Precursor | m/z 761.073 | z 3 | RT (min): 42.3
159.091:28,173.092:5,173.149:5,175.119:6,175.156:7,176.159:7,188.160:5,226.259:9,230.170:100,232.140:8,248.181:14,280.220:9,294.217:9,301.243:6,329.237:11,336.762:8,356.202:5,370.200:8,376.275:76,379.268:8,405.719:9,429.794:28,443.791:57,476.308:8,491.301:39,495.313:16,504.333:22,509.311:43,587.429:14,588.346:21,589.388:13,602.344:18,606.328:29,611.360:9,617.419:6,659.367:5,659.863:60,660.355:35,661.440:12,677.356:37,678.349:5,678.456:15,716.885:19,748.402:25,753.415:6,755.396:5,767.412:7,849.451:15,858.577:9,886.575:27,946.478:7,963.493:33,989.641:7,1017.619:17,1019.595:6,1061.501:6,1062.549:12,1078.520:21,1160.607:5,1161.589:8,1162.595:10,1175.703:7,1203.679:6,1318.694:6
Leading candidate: (tmt)-K(tmt)LGEMWN(deam)NTAADDK(tmt)
Estimated confidence: 0.95
Modifications: a TMT 6/10/11-plex tag on the N-terminus, a TMT 6/10/11-plex tag on K1, deamidation on N7 and a TMT 6/10/11-plex tag on K14 | Cleavages seen: 11 of 13
Identified fragments:
376.275 → y1
491.301 → y2
606.328 → y3
748.402 → y5
849.451 → y6
963.493 → y7
1078.520 → y8
587.429 → b1
294.217 → b1(2+)
379.268 → b3(2+)
886.575 → b4
443.791 → b4(2+)
1017.619 → b5
509.311 → b5(2+)
659.863 → b7(2+)
716.885 → b8(2+)
767.412 → b9(2+)
1061.501 → y8-NH3
858.577 → a4
755.396 → precursor-NH3(3+)
173.092 → internal-TA
159.091 → W immonium
230.170 → whole tag

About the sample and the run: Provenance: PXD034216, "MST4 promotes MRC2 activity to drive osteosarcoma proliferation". The sample was obtained from Homo sapiens. Sample details: strain: SaOS-2; material: osteosarcoma cells; tmt mix: MST4 overexpression and empty vector control, three replicates each. Protease: trypsin. Spectra were acquired by HCD fragmentation; the instrument was Orbitrap Fusion.